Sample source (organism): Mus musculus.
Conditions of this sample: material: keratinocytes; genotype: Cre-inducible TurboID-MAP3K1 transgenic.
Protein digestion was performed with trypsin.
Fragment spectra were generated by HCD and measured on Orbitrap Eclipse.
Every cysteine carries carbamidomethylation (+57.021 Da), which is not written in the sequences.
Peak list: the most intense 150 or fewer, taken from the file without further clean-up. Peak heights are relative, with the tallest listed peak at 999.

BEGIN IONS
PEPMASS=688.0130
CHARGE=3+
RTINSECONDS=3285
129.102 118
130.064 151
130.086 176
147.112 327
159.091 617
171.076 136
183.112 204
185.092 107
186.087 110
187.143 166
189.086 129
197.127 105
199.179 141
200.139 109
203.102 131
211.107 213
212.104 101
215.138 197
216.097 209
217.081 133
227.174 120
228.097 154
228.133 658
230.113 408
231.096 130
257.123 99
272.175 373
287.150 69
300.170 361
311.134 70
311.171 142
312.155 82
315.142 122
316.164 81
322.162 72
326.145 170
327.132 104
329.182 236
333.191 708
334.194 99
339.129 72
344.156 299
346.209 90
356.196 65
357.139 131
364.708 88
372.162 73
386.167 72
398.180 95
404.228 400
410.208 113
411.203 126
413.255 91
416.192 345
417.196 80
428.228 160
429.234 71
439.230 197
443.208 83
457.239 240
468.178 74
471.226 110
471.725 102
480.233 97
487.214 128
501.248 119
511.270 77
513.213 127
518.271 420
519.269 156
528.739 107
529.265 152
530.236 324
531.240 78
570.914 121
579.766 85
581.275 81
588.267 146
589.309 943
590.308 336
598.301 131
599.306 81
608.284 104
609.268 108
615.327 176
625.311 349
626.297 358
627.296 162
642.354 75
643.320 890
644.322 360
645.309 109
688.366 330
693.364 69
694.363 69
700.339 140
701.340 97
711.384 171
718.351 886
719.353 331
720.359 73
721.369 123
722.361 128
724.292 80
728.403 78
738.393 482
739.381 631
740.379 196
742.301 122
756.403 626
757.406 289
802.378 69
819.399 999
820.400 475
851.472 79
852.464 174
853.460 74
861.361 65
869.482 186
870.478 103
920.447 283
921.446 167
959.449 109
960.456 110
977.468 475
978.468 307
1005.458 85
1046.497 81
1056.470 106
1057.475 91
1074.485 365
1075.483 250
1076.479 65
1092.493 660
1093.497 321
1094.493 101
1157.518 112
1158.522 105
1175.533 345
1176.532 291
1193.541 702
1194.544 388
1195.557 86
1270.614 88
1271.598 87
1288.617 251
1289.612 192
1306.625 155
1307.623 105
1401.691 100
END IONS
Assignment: INTQWLLTS[Formyl]GTTEANAWK (probable, 90%)
Molecular formula: C92H140N24O30
Monoisotopic mass: 2061.0167 Da
Error: +0.2 ppm
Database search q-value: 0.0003
Source protein: Streptavidin (P22629)
Location: 128-145
Neutral mass: 2061.017 Da
Peak assignments:
y1+	147.112
y2+	333.191
y3+	404.228
y4+	518.271
y5+	589.309
y6+	718.351
y7+	819.399
y8+	920.447
y9+	977.468
y10+	1092.493
y11+	1193.541
y12+	1306.625
b2+	228.133
b3+	329.182
b4+	457.239
b5+	643.320
b6+	756.403
b7+	869.482
y1-H2O+	129.102
y1-NH3+	130.086
y2-NH3+	316.164
y4-NH3+	501.248
y6-H2O+	700.339
y7-NH3+	802.378
y9-H2O+	959.449
y9-H2O++	480.233
y10-H2O+	1074.485
y11-H2O+	1175.533
y11-H2O++	588.267
y12-H2O+	1288.617
y12-NH3++	645.309
y13-H2O+	1401.691
b2-NH3+	211.107
b3-H2O+	311.171
b3-NH3+	312.155
b4-H2O+	439.230
b5-H2O+	625.311
b5-NH3+	626.297
b6-H2O+	738.393
b6-NH3+	739.381
b7-H2O+	851.472
b7-NH3+	852.464
a2+	200.139
a5+	615.327
a6+	728.403
int. TT-H2O	185.092
int. AN	186.087
int. LT-CO	187.143
int. TS[Formyl]-CO	189.086
int. LT-H2O	197.127
int. LL-CO	199.179
int. TT	203.102
int. TQ-H2O	212.104
int. LT	215.138
int. NT	216.097
int. TS[Formyl]	217.081
int. LL	227.174
int. TQ	230.113
int. TE	231.096
int. ANA	257.123
int. WL-CO	272.175
int. QW-CO	287.150
int. WL	300.170
int. QW	315.142
int. NTQ-H2O	326.145
int. NTQ	344.156
int. EANA	386.167
int. TQW-H2O	398.180
int. WLL	413.255
int. TQW	416.192
int. QWL	428.228
int. NTQW	530.236
imm W	159.091
y2+ M+1	334.194
int. TQW M+1	417.196
int. QWL M+1	429.234
int. NTQW M+1	531.240
y5+ M+1	590.308
b5-NH3+ M+1	627.296
b5+ M+1	644.322
y6-H2O+ M+1	701.340
y6+ M+1	719.353
y6+ M+2	720.359
b6-NH3+ M+1	740.379
b6+ M+1	757.406
y7+ M+1	820.400
b7-NH3+ M+1	853.460
b7+ M+1	870.478
y8+ M+1	921.446
y9-H2O+ M+1	960.456
y9+ M+1	978.468
y10-H2O+ M+1	1075.483
y10-H2O+ M+2	1076.479
y10+ M+1	1093.497
y10+ M+2	1094.493
y11-H2O+ M+1	1176.532
y11+ M+1	1194.544
y11+ M+2	1195.557
y12-H2O+ M+1	1289.612
y12+ M+1	1307.623